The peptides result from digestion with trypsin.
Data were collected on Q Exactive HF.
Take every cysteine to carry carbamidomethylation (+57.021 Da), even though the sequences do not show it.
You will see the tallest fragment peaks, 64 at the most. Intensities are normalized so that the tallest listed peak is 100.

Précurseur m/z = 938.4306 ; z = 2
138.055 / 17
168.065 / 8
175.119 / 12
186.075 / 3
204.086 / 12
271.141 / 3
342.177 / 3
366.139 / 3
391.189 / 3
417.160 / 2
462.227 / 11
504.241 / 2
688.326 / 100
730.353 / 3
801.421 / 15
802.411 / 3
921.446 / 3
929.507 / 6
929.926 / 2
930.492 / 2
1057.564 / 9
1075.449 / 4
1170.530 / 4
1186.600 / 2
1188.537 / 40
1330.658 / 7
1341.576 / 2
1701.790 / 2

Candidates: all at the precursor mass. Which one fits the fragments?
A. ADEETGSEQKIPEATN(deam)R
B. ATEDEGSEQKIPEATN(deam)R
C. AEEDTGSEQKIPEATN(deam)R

B
How many b and y ions does each candidate match? 11 for A, 13 for B and 11 for C.

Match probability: 0.98
Interpreted peaks:
y1	175.12
y3	391.19
y4	462.23
y6	688.33
y7	801.42
y8	929.51
y9	1057.56
y10	1186.60
y12	1330.66
y13²⁺	730.35
b4	417.16
b10	1075.45
b11	1188.54
b11-H2O	1170.53
prec-NH3²⁺	929.93